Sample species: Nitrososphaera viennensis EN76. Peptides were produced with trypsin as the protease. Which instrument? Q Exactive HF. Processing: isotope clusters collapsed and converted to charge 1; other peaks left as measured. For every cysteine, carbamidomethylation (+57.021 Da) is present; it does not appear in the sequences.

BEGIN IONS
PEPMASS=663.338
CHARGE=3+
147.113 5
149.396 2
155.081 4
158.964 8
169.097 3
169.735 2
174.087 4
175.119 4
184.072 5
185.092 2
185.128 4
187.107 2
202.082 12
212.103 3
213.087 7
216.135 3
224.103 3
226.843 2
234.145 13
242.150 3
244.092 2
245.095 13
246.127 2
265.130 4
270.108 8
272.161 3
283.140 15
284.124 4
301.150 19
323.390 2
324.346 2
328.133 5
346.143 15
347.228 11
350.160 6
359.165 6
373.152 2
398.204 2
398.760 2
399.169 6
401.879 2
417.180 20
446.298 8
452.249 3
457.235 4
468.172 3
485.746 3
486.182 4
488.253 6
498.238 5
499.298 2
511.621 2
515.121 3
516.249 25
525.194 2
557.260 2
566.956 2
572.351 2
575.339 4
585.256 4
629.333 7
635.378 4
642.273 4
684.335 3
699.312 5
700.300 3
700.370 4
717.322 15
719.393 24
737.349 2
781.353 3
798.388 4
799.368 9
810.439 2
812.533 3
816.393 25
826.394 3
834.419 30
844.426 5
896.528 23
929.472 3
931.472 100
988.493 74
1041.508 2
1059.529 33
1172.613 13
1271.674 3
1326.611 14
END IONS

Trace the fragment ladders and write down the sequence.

The precursor ion at m/z 663.338 carries charge 3+, so its neutral mass is 1986.992 Da.

Series: y; read from: C-terminus; start: water plus a proton (19.018):
y1 147.113: +128.095 = K
y2 234.145: +87.032 = S
y3 347.228: +113.083 = L/I
y4 446.298: +99.070 = V
y5 575.339: +129.041 = E
y7 719.393: +144.054 = maybe G + S; order not shown
y8 834.419: +115.026 = D
y9 931.472: +97.053 = P
y10 988.493: +57.021 = G
y11 1059.529: +71.036 = A
y12 1172.613: +113.084 = L/I
y13 1271.674: +99.061 = V
Delta (MH+ - last y): 716.33 = a gap of unknown composition

Beginning at a proton (1.007), read the b ions from the N-terminus:
b2 202.082: +201.075 = maybe N + S; order not shown
b3 301.150: +99.068 = V
b4 398.204: +97.054 = P
b(n) 717.322: +319.118 = a gap of unknown composition
b(n) 816.393: +99.071 = V
b(n) 929.472: +113.079 = L/I

Result: [201.075 Da]VP[319.118 Da]VLAGPD[144.054 Da]EVLSK, incomplete where a mass is shown. L = Leu or Ile.

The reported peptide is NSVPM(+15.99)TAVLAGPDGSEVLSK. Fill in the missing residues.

201.075 Da is NS, whose residues add up to 201.075.
319.118 Da is M(+15.99)TA, whose residues add up to 319.120.
144.054 Da is GS, whose residues add up to 144.053.
Total: 1986.993 Da calculated, 1986.992 Da from the precursor.

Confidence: confident
Annotated peaks:
147.113	y1
234.145	y2
347.228	y3
446.298	y4
575.339	y5
719.393	y7
834.419	y8
931.472	y9
988.493	y10
1059.529	y11
1172.613	y12
1271.674	y13
844.426	y17^2
202.082	b2
301.150	b3
398.204	b4
717.322	b7
816.393	b8
929.472	b9
216.135	y2-18
457.235	y9-18^2
485.746	y10-18^2
184.072	b2-18
283.140	b3-18
284.124	b3-17
699.312	b7-18
700.300	b7-17
798.388	b8-18
799.368	b8-17
174.087	a2
155.081	int. GP
169.097	int. SV-18
185.092	int. PD-28
185.128	int. LA
187.107	int. SV
213.087	int. PD
242.150	int. LAG
245.095	int. PM(+15.99)
270.108	int. GPD
272.161	int. TAV
328.133	int. PM(+15.99)T-18
346.143	int. PM(+15.99)T
417.180	int. PM(+15.99)TA
486.182	int. PDGSE
516.249	int. PM(+15.99)TAV
629.333	int. PM(+15.99)TAVL